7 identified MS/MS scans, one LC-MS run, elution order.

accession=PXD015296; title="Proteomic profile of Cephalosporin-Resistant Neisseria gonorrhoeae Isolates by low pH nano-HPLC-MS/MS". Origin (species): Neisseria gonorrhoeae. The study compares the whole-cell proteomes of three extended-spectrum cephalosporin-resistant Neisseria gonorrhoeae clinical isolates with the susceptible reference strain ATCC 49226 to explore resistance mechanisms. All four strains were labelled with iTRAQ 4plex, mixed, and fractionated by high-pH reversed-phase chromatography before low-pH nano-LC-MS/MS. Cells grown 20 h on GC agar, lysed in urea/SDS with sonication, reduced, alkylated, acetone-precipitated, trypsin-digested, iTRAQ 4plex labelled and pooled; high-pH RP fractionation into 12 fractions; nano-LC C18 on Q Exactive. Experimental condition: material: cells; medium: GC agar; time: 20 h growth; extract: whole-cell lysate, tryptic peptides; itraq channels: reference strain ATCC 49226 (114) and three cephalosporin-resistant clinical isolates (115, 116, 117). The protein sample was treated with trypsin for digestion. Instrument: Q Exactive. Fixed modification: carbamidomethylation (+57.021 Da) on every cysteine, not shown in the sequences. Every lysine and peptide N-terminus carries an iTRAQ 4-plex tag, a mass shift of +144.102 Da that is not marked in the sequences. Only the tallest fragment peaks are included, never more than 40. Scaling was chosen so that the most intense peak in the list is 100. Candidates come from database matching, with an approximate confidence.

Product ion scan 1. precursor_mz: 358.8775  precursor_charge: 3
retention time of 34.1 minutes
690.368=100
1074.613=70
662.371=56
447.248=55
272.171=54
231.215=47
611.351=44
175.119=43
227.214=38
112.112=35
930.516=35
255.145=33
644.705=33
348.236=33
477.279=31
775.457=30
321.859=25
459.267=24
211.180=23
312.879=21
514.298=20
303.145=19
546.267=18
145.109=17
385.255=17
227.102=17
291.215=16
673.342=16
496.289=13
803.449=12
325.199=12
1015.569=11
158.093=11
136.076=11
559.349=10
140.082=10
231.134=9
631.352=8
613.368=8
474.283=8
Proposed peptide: YRPEIPR
Reliability: 99%
Modified residues: only the fixed ones
Molecular formula: C46[13C]3H79N14[15N]O12
Precursor neutral mass: 1073.611 Da
Explained peaks:
690.368=100 [b4+]
1074.613=70 [prec+]
662.371=56 [a4+]
447.248=55 [b2-NH3+]
272.171=54 [y2+]
231.215=47 [unknown]
611.351=44 [y5+]
175.119=43 [y1+]
227.214=38 [unknown]
112.112=35 [unknown]
930.516=35 [unknown]
255.145=33 [y2-NH3+]
644.705=33 [unknown]
348.236=33 [unknown]
477.279=31 [unknown]
775.457=30 [a5+]
321.859=25 [unknown]
459.267=24 [unknown]
211.180=23 [unknown]
312.879=21 [unknown]
514.298=20 [y4+]
303.145=19 [unknown]
546.267=18 [unknown]
145.109=17 [intact tag]
385.255=17 [y3+]
227.102=17 [unknown]
291.215=16 [unknown]
673.342=16 [b4-NH3+]
496.289=13 [y4-H2O+]
803.449=12 [b5+]
325.199=12 [unknown]
1015.569=11 [unknown]
158.093=11 [y1-NH3+]
136.076=11 [Y immonium]
559.349=10 [unknown]
140.082=10 [unknown]
231.134=9 [unknown]
631.352=8 [unknown]
613.368=8 [unknown]
474.283=8 [unknown]

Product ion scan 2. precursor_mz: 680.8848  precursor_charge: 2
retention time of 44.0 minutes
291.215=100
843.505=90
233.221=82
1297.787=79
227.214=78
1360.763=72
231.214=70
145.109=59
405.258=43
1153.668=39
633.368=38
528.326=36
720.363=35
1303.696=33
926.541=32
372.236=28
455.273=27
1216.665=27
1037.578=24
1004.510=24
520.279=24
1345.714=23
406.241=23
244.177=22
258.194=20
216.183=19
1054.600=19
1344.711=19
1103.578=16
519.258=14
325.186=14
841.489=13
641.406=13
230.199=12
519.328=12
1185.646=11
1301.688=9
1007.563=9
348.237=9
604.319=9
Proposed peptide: LVGNIAEDGGK
Reliability: 99%
Modified residues: only the fixed ones
Molecular formula: C53[13C]6H101N15[15N]2O19
Precursor neutral mass: 1359.755 Da
Explained peaks:
291.215=100 [y1+]
843.505=90 [unknown]
233.221=82 [unknown]
1297.787=79 [unknown]
227.214=78 [unknown]
1360.763=72 [prec+]
231.214=70 [unknown]
145.109=59 [intact tag]
405.258=43 [y3+]
1153.668=39 [unknown]
633.368=38 [unknown]
528.326=36 [b4+]
720.363=35 [y6+]
1303.696=33 [unknown]
926.541=32 [unknown]
372.236=28 [unknown]
455.273=27 [unknown]
1216.665=27 [unknown]
1037.578=24 [unknown]
1004.510=24 [y9+]
520.279=24 [y4+]
1345.714=23 [unknown]
406.241=23 [unknown]
244.177=22 [unknown]
258.194=20 [b1+]
216.183=19 [unknown]
1054.600=19 [unknown]
1344.711=19 [unknown]
1103.578=16 [y10+]
519.258=14 [unknown]
325.186=14 [unknown]
841.489=13 [b7+]
641.406=13 [b5+]
230.199=12 [a1+]
519.328=12 [unknown]
1185.646=11 [unknown]
1301.688=9 [unknown]
1007.563=9 [unknown]
348.237=9 [y2+]
604.319=9 [unknown]

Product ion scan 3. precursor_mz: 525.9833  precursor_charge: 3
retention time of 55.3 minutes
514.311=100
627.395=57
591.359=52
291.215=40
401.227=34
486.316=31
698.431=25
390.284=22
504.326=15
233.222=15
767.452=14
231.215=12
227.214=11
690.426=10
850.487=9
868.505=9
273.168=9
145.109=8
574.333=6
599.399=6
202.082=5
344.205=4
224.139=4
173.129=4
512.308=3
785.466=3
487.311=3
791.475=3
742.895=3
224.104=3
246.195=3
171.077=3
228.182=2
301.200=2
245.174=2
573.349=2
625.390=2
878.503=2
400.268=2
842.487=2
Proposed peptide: QAGLIASTVSNVK
Reliability: 99%
Modified residues: only the fixed ones
Molecular formula: C63[13C]6H122N18[15N]2O21
Taxon: Neisseria gonorrhoeae
Precursor neutral mass: 1574.928 Da
Explained peaks:
514.311=100 [b4+]
627.395=57 [b5+]
591.359=52 [y4+]
291.215=40 [y1+]
401.227=34 [b3+]
486.316=31 [y3-H2O+]
698.431=25 [b6+]
390.284=22 [y2+]
504.326=15 [y3+]
233.222=15 [unknown]
767.452=14 [b7-H2O+]
231.215=12 [unknown]
227.214=11 [unknown]
690.426=10 [y5+]
850.487=9 [unknown]
868.505=9 [b8-H2O+]
273.168=9 [b1+]
145.109=8 [intact tag]
574.333=6 [y4-NH3+]
599.399=6 [a5+]
202.082=5 [int SN]
344.205=4 [b2+]
224.139=4 [unknown]
173.129=4 [unknown]
512.308=3 [unknown]
785.466=3 [b7+]
487.311=3 [unknown]
791.475=3 [y6+]
742.895=3 [unknown]
224.104=3 [unknown]
246.195=3 [unknown]
171.077=3 [unknown]
228.182=2 [unknown]
301.200=2 [unknown]
245.174=2 [a1+]
573.349=2 [y4-H2O+]
625.390=2 [unknown]
878.503=2 [y7+]
400.268=2 [unknown]
842.487=2 [unknown]

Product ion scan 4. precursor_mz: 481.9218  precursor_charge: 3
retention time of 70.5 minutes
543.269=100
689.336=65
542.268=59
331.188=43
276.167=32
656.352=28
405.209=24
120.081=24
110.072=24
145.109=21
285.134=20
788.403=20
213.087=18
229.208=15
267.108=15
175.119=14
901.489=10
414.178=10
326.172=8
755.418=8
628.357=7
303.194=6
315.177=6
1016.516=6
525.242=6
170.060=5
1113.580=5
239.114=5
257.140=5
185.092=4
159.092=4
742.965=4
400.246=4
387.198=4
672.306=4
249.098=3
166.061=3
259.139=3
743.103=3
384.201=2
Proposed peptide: WPDIVFHETR
Reliability: 99%
Modified residues: only the fixed ones
Molecular formula: C65[13C]3H98N17[15N]O17
Taxon: Neisseria gonorrhoeae
Precursor neutral mass: 1442.744 Da
Explained peaks:
543.269=100 [b3+]
689.336=65 [y5+]
542.268=59 [y4+]
331.188=43 [b1+]
276.167=32 [y2+]
656.352=28 [b4+]
405.209=24 [y3+]
120.081=24 [F immonium]
110.072=24 [H immonium]
145.109=21 [intact tag]
285.134=20 [int FH]
788.403=20 [y6+]
213.087=18 [int PD]
229.208=15 [unknown]
267.108=15 [int HE]
175.119=14 [y1+]
901.489=10 [y7+]
414.178=10 [int FHE]
326.172=8 [int PDI]
755.418=8 [b5+]
628.357=7 [a4+]
303.194=6 [a1+]
315.177=6 [unknown]
1016.516=6 [y8+]
525.242=6 [y4-NH3+]
170.060=5 [unknown]
1113.580=5 [unknown]
239.114=5 [int HE-CO]
257.140=5 [int FH-CO]
185.092=4 [int PD-CO]
159.092=4 [W immonium]
742.965=4 [unknown]
400.246=4 [a2+]
387.198=4 [y3-H2O+]
672.306=4 [y5-NH3+]
249.098=3 [int HE-H2O]
166.061=3 [unknown]
259.139=3 [y2-NH3+]
743.103=3 [unknown]
384.201=2 [int VFH]

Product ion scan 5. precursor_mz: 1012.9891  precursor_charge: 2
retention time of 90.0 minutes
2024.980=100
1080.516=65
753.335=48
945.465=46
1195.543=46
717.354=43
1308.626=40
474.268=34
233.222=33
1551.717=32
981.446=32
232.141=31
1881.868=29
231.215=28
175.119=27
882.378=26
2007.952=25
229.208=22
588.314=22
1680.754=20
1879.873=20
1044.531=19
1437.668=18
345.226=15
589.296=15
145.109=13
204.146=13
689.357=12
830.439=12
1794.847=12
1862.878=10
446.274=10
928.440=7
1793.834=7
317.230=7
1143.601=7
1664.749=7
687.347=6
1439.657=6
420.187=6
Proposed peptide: SLENELDVVEGMQFDR
Reliability: 99%
Modified residues: only the fixed ones
Molecular formula: C83[13C]3H137N22[15N]O31S
Precursor neutral mass: 2023.964 Da
Explained peaks:
2024.980=100 [prec+]
1080.516=65 [y9+]
753.335=48 [y6+]
945.465=46 [b7+]
1195.543=46 [y10+]
717.354=43 [b5+]
1308.626=40 [y11+]
474.268=34 [b3+]
233.222=33 [unknown]
1551.717=32 [y13+]
981.446=32 [y8+]
232.141=31 [b1+]
1881.868=29 [unknown]
231.215=28 [unknown]
175.119=27 [y1+]
882.378=26 [y7+]
2007.952=25 [unknown]
229.208=22 [unknown]
588.314=22 [b4+]
1680.754=20 [y14+]
1879.873=20 [unknown]
1044.531=19 [b8+]
1437.668=18 [y12+]
345.226=15 [b2+]
589.296=15 [unknown]
145.109=13 [intact tag]
204.146=13 [a1+]
689.357=12 [a5+]
830.439=12 [b6+]
1794.847=12 [y15+ isotope]
1862.878=10 [unknown]
446.274=10 [a3+]
928.440=7 [b7-NH3+]
1793.834=7 [y15+]
317.230=7 [a2+]
1143.601=7 [b9+]
1664.749=7 [unknown]
687.347=6 [unknown]
1439.657=6 [unknown]
420.187=6 [y3-NH3+]

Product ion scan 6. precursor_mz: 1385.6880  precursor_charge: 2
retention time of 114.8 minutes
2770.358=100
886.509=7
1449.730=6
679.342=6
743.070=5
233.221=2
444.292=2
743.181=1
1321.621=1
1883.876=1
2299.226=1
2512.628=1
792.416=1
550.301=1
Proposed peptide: LYEEIGEEVDERYDAIEEVLGR
Reliability: 90%
Modified residues: only the fixed ones
Molecular formula: C118[13C]3H188N29[15N]O44
Precursor neutral mass: 2769.361 Da
Explained peaks:
2770.358=100 [prec+]
886.509=7 [y8+]
1449.730=6 [y12+]
679.342=6 [b4+]
743.070=5 [unknown]
233.221=2 [unknown]
444.292=2 [y4+]
743.181=1 [unknown]
1321.621=1 [b10+]
1883.876=1 [unknown]
2299.226=1 [unknown]
2512.628=1 [unknown]
792.416=1 [b5+]
550.301=1 [b3+]

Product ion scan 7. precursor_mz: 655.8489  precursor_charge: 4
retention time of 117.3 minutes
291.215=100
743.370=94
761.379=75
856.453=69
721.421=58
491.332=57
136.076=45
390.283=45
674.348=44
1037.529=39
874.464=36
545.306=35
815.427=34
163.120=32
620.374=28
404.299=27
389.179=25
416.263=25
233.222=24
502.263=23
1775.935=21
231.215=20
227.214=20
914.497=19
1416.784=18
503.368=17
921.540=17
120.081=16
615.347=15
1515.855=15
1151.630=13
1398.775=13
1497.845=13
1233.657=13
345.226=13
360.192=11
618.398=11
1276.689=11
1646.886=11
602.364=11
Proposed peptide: SLAEESIYLTAFTESITESLK
Reliability: 99%
Modified residues: only the fixed ones
Molecular formula: C112[13C]6H190N24[15N]2O40
Precursor neutral mass: 2619.366 Da
Explained peaks:
291.215=100 [y1+]
743.370=94 [b6-H2O+]
761.379=75 [b6+]
856.453=69 [b7-H2O+]
721.421=58 [y5+]
491.332=57 [y3+]
136.076=45 [Y immonium]
390.283=45 [unknown]
674.348=44 [b5+]
1037.529=39 [b8+]
874.464=36 [b7+]
545.306=35 [b4+]
815.427=34 [unknown]
163.120=32 [unknown]
620.374=28 [y4+]
404.299=27 [y2+]
389.179=25 [unknown]
416.263=25 [b3+]
233.222=24 [unknown]
502.263=23 [unknown]
1775.935=21 [unknown]
231.215=20 [unknown]
227.214=20 [unknown]
914.497=19 [unknown]
1416.784=18 [unknown]
503.368=17 [unknown]
921.540=17 [y7+]
120.081=16 [F immonium]
615.347=15 [unknown]
1515.855=15 [unknown]
1151.630=13 [y9+]
1398.775=13 [unknown]
1497.845=13 [unknown]
1233.657=13 [b10-H2O+]
345.226=13 [b2+]
360.192=11 [unknown]
618.398=11 [unknown]
1276.689=11 [unknown]
1646.886=11 [unknown]
602.364=11 [y4-H2O+]